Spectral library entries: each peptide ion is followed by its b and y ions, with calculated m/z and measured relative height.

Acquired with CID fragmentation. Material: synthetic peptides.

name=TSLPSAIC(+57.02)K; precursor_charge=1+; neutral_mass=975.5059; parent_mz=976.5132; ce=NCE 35
MZ            norm. int.    Annotation
-----------------------------------------
302.171       1             b(3)
307.143       12            y(2)
399.224       1             b(4)
420.228       20            y(3)
486.256       1             b(5)
491.265       7             y(4)
557.293       5             b(6)
578.297       3             y(5)
670.377       7             b(7)
675.349       100           y(6)
788.433       17            y(7)
830.408       3             b(8)
875.466       2             y(8)
//

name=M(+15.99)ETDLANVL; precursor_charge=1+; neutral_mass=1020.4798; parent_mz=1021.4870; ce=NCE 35
MZ            norm. int.    Annotation
-----------------------------------------
378.133       1             b(3)
416.250       1             y(4)
493.160       2             b(4)
529.334       1             y(5)
606.244       5             b(5)
644.361       1             y(6)
677.281       11            b(6)
745.409       2             y(7)
791.324       10            b(7)
874.452       1             y(8)
890.392       100           b(8)
//

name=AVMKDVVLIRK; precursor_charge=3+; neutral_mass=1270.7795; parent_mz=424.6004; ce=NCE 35
MZ            norm. int.    Annotation
-----------------------------------------
147.113       2             y(1)
152.111       1             y(2)^2
171.113       10            b(2)
208.653       1             y(3)^2
265.195       19            y(4)^2
273.141       1             b(5)^2
302.153       1             b(3)
303.214       6             y(2)
314.729       6             y(5)^2
322.675       1             b(6)^2
364.263       24            y(6)^2
372.210       12            b(7)^2
416.298       40            y(3)
430.248       1             b(4)
485.294       1             b(9)^2
485.824       14            y(8)^2
529.382       59            y(4)
545.275       14            b(5)
551.344       100           y(9)^2
563.344       8             b(10)^2
600.878       6             y(10)^2
628.450       5             y(5)
644.344       33            b(6)
727.519       1             y(6)
743.412       17            b(7)
842.546       3             y(7)
856.496       2             b(8)
969.580       1             b(9)
970.641       1             y(8)
//

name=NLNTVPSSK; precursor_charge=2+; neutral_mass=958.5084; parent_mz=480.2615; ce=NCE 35
MZ            norm. int.    Annotation
-----------------------------------------
147.113       1             y(1)
228.134       35            b(2)
234.145       1             y(2)
321.177       2             y(3)
342.177       4             b(3)
366.698       1             y(7)^2
418.230       57            y(4)
423.240       7             y(8)^2
443.225       8             b(4)
517.298       13            y(5)
542.293       20            b(5)
618.346       23            y(6)
639.346       1             b(6)
726.378       1             b(7)
732.389       100           y(7)
813.410       1             b(8)
845.473       1             y(8)
//

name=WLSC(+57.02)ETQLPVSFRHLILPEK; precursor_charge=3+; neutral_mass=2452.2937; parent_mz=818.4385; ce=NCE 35
MZ            norm. int.    Annotation
-----------------------------------------
243.650       1             y(4)^2
276.155       3             y(2)
300.171       16            b(2)
300.192       16            y(5)^2
373.208       16            y(3)
387.203       9             b(3)
425.263       4             y(7)^2
486.292       8             y(4)
503.314       2             y(8)^2
547.233       3             b(4)
599.376       10            y(5)
620.364       15            y(10)^2
676.276       8             b(5)
718.425       100           y(12)^2
774.967       51            y(13)^2
777.324       8             b(6)
838.996       27            y(14)^2
849.519       2             y(7)
871.428       2             b(14)^2
889.520       63            y(15)^2
905.382       4             b(7)
927.970       4             b(15)^2
954.041       41            y(16)^2
984.512       14            b(16)^2
1005.620      6             y(8)
1018.466      11            b(8)
1034.056      40            y(17)^2
1041.054      11            b(17)^2
1089.580      3             b(18)^2
1115.519      4             b(9)
1152.689      3             y(9)
1154.101      10            b(19)^2
1214.587      4             b(10)
1239.721      1             y(10)
1301.620      1             b(11)
1338.789      1             y(11)
1435.842      1             y(12)
1448.688      1             b(12)
1604.789      1             b(13)
//

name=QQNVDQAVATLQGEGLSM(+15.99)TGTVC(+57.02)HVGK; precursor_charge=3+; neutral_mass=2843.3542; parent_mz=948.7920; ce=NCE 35
MZ            norm. int.    Annotation
-----------------------------------------
303.203       1             y(3)
350.184       1             y(6)^2
371.167       1             b(3)
429.219       1             y(8)^2
440.262       2             y(4)
470.236       2             b(4)
553.260       2             y(10)^2
585.263       1             b(5)
596.776       4             y(11)^2
600.292       9             y(5)
653.318       2             y(12)^2
681.829       7             y(13)^2
699.361       5             y(6)
713.321       4             b(6)
746.350       5             y(14)^2
774.861       8             y(15)^2
784.358       4             b(7)
800.408       4             y(7)
857.430       10            y(8)
883.427       7             b(8)
895.432       20            y(17)^2
954.464       1             b(9)
958.477       5             y(9)
981.475       49            y(19)^2
1031.009      15            y(20)^2
1055.512      2             b(10)
1066.527      33            y(21)^2
1105.513      5             y(10)
1130.557      31            y(22)^2
1168.596      2             b(11)
1188.070      100           y(23)^2
1192.545      8             y(11)
1237.604      10            y(24)^2
1271.587      1             b(24)^2
1294.626      21            y(25)^2
1296.654      3             b(12)
1305.629      3             y(12)
1321.121      2             b(25)^2
1349.632      4             b(26)^2
1353.676      1             b(13)
1358.655      1             y(26)^2
1362.650      3             y(13)
1482.718      1             b(14)
1491.693      1             y(14)
1539.740      1             b(15)
1548.714      2             y(15)
1652.824      1             b(16)
1676.773      1             y(16)
1739.856      1             b(17)
1886.891      1             b(18)
//

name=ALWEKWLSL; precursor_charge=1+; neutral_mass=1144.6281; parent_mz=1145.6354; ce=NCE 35
MZ            norm. int.    Annotation
-----------------------------------------
371.208       2             b(3)
500.250       13            b(4)
518.297       1             y(4)
628.345       12            b(5)
646.392       7             y(5)
775.435       4             y(6)
814.425       47            b(6)
927.509       100           b(7)
961.514       5             y(7)
1014.541      52            b(8)
1074.598      1             y(8)
//

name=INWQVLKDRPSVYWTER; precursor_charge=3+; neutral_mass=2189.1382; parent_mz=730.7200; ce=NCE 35
MZ            norm. int.    Annotation
-----------------------------------------
228.134       4             b(2)
296.148       1             y(4)^2
304.162       1             y(2)
405.209       2             y(3)
414.214       7             b(3)
427.214       1             y(6)^2
470.730       1             y(7)^2
499.277       2             b(8)^2
519.256       3             y(8)^2
542.272       4             b(4)
577.327       15            b(9)^2
591.289       4             y(4)
597.307       32            y(9)^2
641.341       7             b(5)
654.820       96            y(10)^2
669.370       3             b(11)^2
718.868       41            y(11)^2
718.904       41            b(12)^2
754.352       8             y(5)
754.425       8             b(6)
775.410       69            y(12)^2
800.436       1             b(13)^2
824.944       75            y(13)^2
853.420       3             y(6)
882.520       2             b(7)
888.973       59            y(14)^2
893.475       2             b(14)^2
940.452       2             y(7)
943.999       2             b(15)^2
982.013       100           y(15)^2
997.547       6             b(8)
1008.521      11            b(16)^2
1037.505      14            y(8)
1039.034      18            y(16)^2
1153.648      1             b(9)
1193.606      3             y(9)
1250.700      1             b(10)
1308.633      1             y(10)
1337.732      1             b(11)
1599.864      1             b(13)
//

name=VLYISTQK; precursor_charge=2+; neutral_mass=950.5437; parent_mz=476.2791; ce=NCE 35
MZ            norm. int.    Annotation
-----------------------------------------
147.113       1             y(1)
213.160       29            b(2)
232.129       1             y(4)^2
275.171       1             y(2)
370.203       9             y(6)^2
376.219       15            y(3)
376.223       15            b(3)
426.745       2             y(7)^2
463.251       15            y(4)
489.307       4             b(4)
576.335       21            y(5)
576.339       21            b(5)
677.387       1             b(6)
739.398       100           y(6)
805.445       1             b(7)
852.483       3             y(7)
//

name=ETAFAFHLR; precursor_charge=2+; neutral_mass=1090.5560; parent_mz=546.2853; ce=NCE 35
MZ            norm. int.    Annotation
-----------------------------------------
175.119       63            y(1)
231.098       9             b(2)
286.669       5             y(4)^2
288.203       32            y(2)
302.135       13            b(3)
322.187       85            y(5)^2
395.722       30            y(6)^2
425.262       49            y(3)
431.240       63            y(7)^2
449.203       13            b(4)
459.229       29            b(8)^2
481.764       55            y(8)^2
520.240       37            b(5)
572.330       100           y(4)
643.367       87            y(5)
667.309       13            b(6)
790.436       47            y(6)
804.367       19            b(7)
861.473       27            y(7)
917.452       31            b(8)
962.521       6             y(8)
//

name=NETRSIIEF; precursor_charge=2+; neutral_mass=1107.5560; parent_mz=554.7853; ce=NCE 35
MZ            norm. int.    Annotation
-----------------------------------------
166.086       10            y(1)
244.093       6             b(2)
251.124       1             b(4)^2
295.129       16            y(2)
345.140       2             b(3)
351.182       2             b(6)^2
407.725       9             b(7)^2
408.213       11            y(3)
433.243       1             y(7)^2
472.246       100           b(8)^2
497.764       3             y(8)^2
501.242       5             b(4)
521.297       2             y(4)
588.274       1             b(5)
608.329       2             y(5)
701.358       20            b(6)
764.430       3             y(6)
814.442       59            b(7)
865.478       13            y(7)
943.484       29            b(8)
994.520       1             y(8)
//

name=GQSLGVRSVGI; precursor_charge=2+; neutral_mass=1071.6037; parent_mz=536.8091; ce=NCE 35
MZ            norm. int.    Annotation
-----------------------------------------
186.087       19            b(2)
189.123       25            y(2)
266.166       1             y(5)^2
273.119       13            b(3)
288.192       4             y(3)
344.211       1             y(7)^2
375.224       7             y(4)
386.203       11            b(4)
393.217       1             b(8)^2
400.753       1             y(8)^2
442.751       29            b(9)^2
443.225       29            b(5)
444.269       13            y(9)^2
471.262       17            b(10)^2
508.298       4             y(10)^2
531.325       45            y(5)
542.293       2             b(6)
630.393       20            y(6)
687.415       100           y(7)
698.394       15            b(7)
785.426       11            b(8)
800.499       31            y(8)
884.495       80            b(9)
887.531       62            y(9)
941.516       7             b(10)
//